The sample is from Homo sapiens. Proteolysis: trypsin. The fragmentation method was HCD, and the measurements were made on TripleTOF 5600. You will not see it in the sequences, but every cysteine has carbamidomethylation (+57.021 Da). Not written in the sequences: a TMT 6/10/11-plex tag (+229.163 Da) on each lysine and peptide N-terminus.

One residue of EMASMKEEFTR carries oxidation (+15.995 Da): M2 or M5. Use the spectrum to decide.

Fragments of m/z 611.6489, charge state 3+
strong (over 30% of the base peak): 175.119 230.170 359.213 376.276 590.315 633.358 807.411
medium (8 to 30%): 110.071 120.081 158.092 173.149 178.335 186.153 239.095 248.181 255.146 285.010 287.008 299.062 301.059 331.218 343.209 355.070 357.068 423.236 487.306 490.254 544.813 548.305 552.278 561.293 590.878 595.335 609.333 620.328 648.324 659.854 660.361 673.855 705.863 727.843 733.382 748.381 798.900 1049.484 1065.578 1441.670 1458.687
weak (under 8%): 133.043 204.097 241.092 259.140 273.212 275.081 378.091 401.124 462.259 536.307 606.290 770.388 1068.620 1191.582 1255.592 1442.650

The modification sits at M5, so the peptide is EMASM[Oxidation]KEEFTR. It is M5, and not M2, that fits b2 at 490.254, b3 at 561.293 and b4 at 648.324.

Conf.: 99%
Ion assignments: 175.119 [y1], 423.236 [y3], 552.278 [y4], 359.213 [b1], 490.254 [b2], 561.293 [b3], 648.324 [b4], 158.092 [y1-NH3], 259.140 [y2-NH3], 770.388 [b9-H2O++], 331.218 [a1], 462.259 [a2], 620.328 [a4], 590.315 [p-CH4SO+++], 120.081 [immonium F], 230.170 [intact tag]